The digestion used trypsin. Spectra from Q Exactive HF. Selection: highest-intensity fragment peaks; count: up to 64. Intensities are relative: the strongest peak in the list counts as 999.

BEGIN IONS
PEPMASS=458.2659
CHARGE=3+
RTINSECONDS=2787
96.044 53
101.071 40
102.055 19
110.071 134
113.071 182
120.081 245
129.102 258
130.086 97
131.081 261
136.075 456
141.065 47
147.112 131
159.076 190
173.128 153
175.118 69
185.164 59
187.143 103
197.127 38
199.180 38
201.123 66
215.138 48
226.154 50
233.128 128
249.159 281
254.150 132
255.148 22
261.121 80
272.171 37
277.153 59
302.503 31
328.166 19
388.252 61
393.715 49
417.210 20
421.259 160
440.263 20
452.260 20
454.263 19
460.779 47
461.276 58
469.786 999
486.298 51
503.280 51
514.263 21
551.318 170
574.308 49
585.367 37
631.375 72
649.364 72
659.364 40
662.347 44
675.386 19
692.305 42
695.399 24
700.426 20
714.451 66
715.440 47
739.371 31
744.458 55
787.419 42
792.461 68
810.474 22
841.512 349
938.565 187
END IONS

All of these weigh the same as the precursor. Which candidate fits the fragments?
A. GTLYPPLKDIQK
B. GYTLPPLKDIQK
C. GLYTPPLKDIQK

A

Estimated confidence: 0.99
Marked peaks: imm Q 101.071, y1-H2O 129.102, y1-NH3 130.086, a2 131.081, imm Y 136.075, b2-H2O 141.065, y1 147.112, b2 159.076, int(TL-CO) 187.143, int(TL-H2O) 197.127, int(TL) 215.138, int(YP-CO) 233.128, int(LY-CO) 249.159, b3-H2O 254.150, int(YP) 261.121, int(LY) 277.153, y3 388.252, b4-H2O 417.210, y7(2+) 421.259, p-H2O(3+) 452.260, int(PLKD) 454.263, y8-H2O(2+) 460.779, y8-NH3(2+) 461.276, y8(2+) 469.786, y4 503.280, b5-H2O 514.263, y9(2+) 551.318, y5 631.375, y6 744.458, y7 841.512, y8 938.565